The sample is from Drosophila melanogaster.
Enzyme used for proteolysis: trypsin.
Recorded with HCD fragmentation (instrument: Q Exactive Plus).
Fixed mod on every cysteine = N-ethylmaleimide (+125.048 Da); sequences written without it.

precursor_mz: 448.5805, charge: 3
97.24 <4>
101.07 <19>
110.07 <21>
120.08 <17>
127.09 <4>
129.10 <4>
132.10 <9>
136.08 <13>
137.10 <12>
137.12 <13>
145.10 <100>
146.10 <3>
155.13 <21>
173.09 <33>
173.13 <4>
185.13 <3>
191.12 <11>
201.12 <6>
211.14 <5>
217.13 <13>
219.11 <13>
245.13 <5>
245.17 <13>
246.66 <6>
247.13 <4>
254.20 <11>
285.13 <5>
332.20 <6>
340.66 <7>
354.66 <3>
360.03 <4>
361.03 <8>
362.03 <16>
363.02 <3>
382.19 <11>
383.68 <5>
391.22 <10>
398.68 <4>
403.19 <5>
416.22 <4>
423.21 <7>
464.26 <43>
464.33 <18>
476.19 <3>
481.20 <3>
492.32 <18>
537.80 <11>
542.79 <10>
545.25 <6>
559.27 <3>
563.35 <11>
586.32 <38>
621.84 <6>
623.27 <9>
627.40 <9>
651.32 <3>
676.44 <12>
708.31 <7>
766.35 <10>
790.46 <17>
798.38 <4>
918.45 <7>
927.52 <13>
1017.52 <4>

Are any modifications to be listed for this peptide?
Yes, as follows: a heavy SILAC label on K11.

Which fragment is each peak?
155.13 -> y1, 254.20 -> y2, 464.33 -> y4, 627.40 -> y5, 790.46 -> y6, 927.52 -> y7, 464.26 -> y7^2, 537.80 -> y8^2, 586.32 -> y9^2, 391.22 -> y9^3, 621.84 -> y10^2, 173.09 -> b2, 137.12 -> y1-H2O, 145.10 -> a2, 211.14 -> int. PL, 217.13 -> int. PF-CO, 245.13 -> int. PF, 285.13 -> int. FH, 382.19 -> int. PFH, 545.25 -> int. PFHY, 708.31 -> int. PFHYY, 110.07 -> imm H, 120.08 -> imm F, 136.08 -> imm Y

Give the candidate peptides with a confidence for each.
TAPFHYYPLVK[Label:13C(6)15N(2)] (very strong, 99%)